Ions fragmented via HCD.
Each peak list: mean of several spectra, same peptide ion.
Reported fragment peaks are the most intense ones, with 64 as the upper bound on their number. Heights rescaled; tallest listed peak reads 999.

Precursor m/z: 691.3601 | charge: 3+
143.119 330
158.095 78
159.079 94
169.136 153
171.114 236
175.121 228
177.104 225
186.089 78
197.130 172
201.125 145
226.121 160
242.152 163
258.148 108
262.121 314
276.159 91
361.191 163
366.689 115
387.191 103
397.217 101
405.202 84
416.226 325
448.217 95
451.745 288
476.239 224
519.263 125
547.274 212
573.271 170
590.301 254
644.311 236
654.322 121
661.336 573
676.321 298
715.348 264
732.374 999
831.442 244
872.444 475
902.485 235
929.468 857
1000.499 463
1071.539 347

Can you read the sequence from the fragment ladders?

Precursor m/z 691.3601 at 3+ works out to 2071.058 Da neutral mass.

y ions: C-terminus first, starting mass water plus a proton (19.018):
y2 276.159: +257.141 = a gap consistent with E + K, or R + T
y3 405.202: +129.043 = E
y4 476.239: +71.037 = A
y5 547.274: +71.035 = A
y6 676.321: +129.047 = E
y8 872.444: +196.123 = a gap consistent with P + V
y9 929.468: +57.024 = G
y10 1000.499: +71.031 = A
y11 1071.539: +71.040 = A
The last y ion falls 1000.53 short of MH+, which corresponds to a stretch of undetermined residues

For the b series, read from the N-terminus and start from a proton (1.007):
b2 262.121: +261.114 = a gap consistent with F + N
b3 361.191: +99.070 = V
b4 448.217: +87.026 = S
b5 519.263: +71.046 = A
b6 590.301: +71.038 = A
b7 661.336: +71.035 = A
b8 732.374: +71.038 = A
b9 831.442: +99.068 = V
b10 902.485: +71.043 = A

Across the two ladders, b 902.485 to the complement of y 1071.539: 99.05 = V

That gives (261.114 Da)VSAAAAVAVAAG(196.123 Da)EAAE(257.141 Da); these steps do not settle the rest.

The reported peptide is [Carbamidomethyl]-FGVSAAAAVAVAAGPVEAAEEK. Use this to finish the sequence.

[Carbamidomethyl]-FG weighs 261.111, for the gap of 261.114.
PV weighs 196.121, for the gap of 196.123.
EK weighs 257.138, for the gap of 257.141.
Calculated mass 2071.059 Da; observed 2071.058 Da.

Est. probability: 99%
Peaks accounted for:
m/z 143.119: internal-AV-CO
m/z 159.079: internal-SA
m/z 169.136: internal-PV-CO
m/z 171.114: internal-AV
m/z 177.104: a1
m/z 197.130: internal-PV
m/z 226.121: internal-AGP
m/z 242.152: internal-AAV
m/z 258.148: y2-H2O
m/z 262.121: b2
m/z 276.159: y2
m/z 361.191: b3
m/z 387.191: y3-H2O
m/z 397.217: internal-PVEA
m/z 405.202: y3
m/z 448.217: b4
m/z 476.239: y4
m/z 519.263: b5
m/z 547.274: y5
m/z 590.301: b6
m/z 661.336: b7
m/z 676.321: y6
m/z 732.374: b8
m/z 831.442: b9
m/z 872.444: y8
m/z 902.485: b10
m/z 929.468: y9
m/z 1000.499: y10
m/z 1071.539: y11